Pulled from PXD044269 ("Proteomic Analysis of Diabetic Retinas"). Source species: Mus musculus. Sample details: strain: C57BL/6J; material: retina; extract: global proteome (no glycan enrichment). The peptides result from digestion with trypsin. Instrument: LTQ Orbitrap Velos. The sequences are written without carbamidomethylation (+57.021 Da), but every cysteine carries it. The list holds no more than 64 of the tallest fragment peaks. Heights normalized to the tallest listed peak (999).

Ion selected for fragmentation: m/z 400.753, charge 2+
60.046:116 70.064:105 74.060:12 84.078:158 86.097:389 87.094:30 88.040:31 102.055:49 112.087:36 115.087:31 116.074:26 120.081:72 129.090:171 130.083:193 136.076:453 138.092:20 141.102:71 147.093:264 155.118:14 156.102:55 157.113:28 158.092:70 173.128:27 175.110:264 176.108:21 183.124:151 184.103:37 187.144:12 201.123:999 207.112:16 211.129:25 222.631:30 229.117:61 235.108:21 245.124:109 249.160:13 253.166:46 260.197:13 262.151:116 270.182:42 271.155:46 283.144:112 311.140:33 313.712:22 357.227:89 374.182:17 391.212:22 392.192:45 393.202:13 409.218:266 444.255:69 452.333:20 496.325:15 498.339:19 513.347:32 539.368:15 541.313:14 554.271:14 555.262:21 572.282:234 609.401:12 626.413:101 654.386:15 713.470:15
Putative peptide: LSRSPLK
Match confidence: 0.75
Precursor neutral mass: 799.491 Da
Labelled peaks:
70.064 imm(P)
86.097 imm(L/I)
112.087 imm(R-NH3)
173.128 a2
201.123 b2
222.631 b4²⁺
260.197 y2
262.151 b5-H2O²⁺
271.155 b5²⁺
357.227 b3
444.255 b4
541.313 b5
654.386 b6